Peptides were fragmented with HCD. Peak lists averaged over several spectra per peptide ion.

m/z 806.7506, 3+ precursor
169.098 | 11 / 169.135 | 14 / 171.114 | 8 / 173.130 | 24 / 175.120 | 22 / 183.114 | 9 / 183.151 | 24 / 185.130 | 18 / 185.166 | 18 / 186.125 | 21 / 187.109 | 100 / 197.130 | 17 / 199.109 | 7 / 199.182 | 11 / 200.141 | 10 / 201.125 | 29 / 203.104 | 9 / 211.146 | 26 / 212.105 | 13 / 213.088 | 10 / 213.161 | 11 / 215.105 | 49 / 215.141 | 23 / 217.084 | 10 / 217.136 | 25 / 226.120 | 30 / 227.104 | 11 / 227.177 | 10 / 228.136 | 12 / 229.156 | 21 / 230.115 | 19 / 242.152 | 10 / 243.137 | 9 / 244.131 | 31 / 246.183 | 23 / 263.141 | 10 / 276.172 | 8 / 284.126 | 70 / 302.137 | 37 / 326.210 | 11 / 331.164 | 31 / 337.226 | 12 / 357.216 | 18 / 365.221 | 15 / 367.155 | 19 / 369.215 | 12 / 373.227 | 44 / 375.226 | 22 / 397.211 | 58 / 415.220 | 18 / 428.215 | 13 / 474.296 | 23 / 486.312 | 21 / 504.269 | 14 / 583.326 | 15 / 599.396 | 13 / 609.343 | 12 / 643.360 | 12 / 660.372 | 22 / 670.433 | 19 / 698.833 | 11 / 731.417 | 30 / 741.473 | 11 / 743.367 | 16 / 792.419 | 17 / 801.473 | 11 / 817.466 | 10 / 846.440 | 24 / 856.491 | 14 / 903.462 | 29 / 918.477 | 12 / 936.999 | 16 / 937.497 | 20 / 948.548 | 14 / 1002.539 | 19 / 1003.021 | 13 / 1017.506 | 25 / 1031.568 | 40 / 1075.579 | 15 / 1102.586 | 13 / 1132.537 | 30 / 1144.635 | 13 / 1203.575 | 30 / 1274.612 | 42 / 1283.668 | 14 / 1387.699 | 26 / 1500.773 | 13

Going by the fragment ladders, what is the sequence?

Since the precursor at m/z 806.7506 has charge 3+, its neutral mass is 2417.230 Da.

y ladder as read from the C-terminus, with water plus a proton (19.018) as the base:
y2 246.183: +227.165 = tentatively K + V, order unknown
y3 375.226: +129.043 = E
y4 474.296: +99.070 = V
y5 660.372: +186.076 = W
y6 731.417: +71.045 = A
y7 846.440: +115.023 = D
y8 903.462: +57.022 = G
y9 1017.506: +114.044 = N
y10 1132.537: +115.031 = D
y11 1203.575: +71.038 = A
y12 1274.612: +71.037 = A
y13 1387.699: +113.087 = L/I
y14 1500.773: +113.074 = L/I
Delta (MH+ - last y): 917.46 = unidentified residues

Beginning at a proton (1.007), read the b ions from the N-terminus:
b2 215.105: +214.098 = tentatively D + V, order unknown
b3 302.137: +87.032 = S
b4 415.220: +113.083 = L/I
b(n) 918.477: +503.257 = unidentified residues
b(n) 1031.568: +113.091 = L/I

The steps fix [gap 214.098]SL[gap 503.257]LLAADNGDAWVE[gap 227.165], where a mass stands for residues that they leave open. Read L as L or I.

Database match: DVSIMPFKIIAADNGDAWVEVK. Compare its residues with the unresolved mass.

DV accounts for the 214.098 gap (calc. 214.095).
MPFK accounts for the 503.257 gap (calc. 503.257).
VK accounts for the 227.165 gap (calc. 227.163).
Peptide mass: 2417.230 Da (calculated).

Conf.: secure, 99%
Assigned peaks:
246.183	y2
375.226	y3
474.296	y4
660.372	y5
731.417	y6
846.440	y7
903.462	y8
1017.506	y9
1132.537	y10
1203.575	y11
1274.612	y12
1387.699	y13
1500.773	y14
936.999	y17^2
1102.586	y20^2
215.105	b2
302.137	b3
415.220	b4
918.477	b8
1031.568	b9
229.156	y2-17
357.216	y3-18
284.126	b3-18
397.211	b4-18
187.109	a2
173.130	SI-28 internal
183.114	SI-18 internal
185.130	IA internal
199.182	II-28 internal
201.125	SI internal
227.177	II internal
276.172	FK internal
373.227	PFK internal
486.312	PFKI internal
504.269	MPFK internal
599.396	PFKII internal
670.433	PFKIIA internal
937.497	y17^2 iso1